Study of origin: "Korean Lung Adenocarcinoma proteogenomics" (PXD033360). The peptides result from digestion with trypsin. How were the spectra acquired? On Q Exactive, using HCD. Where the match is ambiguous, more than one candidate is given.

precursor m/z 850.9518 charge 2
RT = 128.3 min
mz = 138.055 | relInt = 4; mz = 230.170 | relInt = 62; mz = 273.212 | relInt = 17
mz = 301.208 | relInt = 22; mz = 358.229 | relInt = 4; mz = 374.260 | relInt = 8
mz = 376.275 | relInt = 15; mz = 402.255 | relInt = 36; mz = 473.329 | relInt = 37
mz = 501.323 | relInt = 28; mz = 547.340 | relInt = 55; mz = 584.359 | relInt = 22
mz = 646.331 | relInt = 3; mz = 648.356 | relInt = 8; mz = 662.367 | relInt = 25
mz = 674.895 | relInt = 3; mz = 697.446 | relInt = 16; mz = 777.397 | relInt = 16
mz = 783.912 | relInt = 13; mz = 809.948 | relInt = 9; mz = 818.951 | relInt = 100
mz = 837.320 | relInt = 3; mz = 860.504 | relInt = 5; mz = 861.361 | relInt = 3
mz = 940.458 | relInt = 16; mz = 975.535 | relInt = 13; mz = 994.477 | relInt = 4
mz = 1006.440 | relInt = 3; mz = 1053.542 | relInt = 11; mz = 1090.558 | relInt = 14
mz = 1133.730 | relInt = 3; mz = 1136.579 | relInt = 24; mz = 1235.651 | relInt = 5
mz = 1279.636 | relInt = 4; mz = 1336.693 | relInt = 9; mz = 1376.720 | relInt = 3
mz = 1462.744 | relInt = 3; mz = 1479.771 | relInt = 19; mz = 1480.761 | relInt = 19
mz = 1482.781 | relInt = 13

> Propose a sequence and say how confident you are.
1. (+229.16)-ATVM(+15.99)LYDDGNK(+229.16): 0.99

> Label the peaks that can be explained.
whole tag = 230.170, a1 = 273.212, b1 = 301.208, a2 = 374.260, y1 = 376.275, b2 = 402.255, a3 = 473.329, b3 = 501.323, y3 = 547.340, b4-CH4SO = 584.359, b4 = 648.356, y4 = 662.367, b5-CH4SO = 697.446, y5 = 777.397, precursor-CH4SO^2+ = 818.951, b6-CH4SO = 860.504, y6 = 940.458, b7-CH4SO = 975.535, y7 = 1053.542, b8-CH4SO = 1090.558, y8-CH4SO = 1136.579, y9-CH4SO = 1235.651, y10-CH4SO = 1336.693

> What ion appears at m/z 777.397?
Identity of m/z 777.397: y5 - the last 5 residues (DDGNK), charge 1+.

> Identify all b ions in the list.
b1, b2, b3 and b4.

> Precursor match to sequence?
Calculation gives m/z 850.9501, hence an error of +2.0 ppm.

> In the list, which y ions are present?
y1, y3, y4, y5, y6 and y7.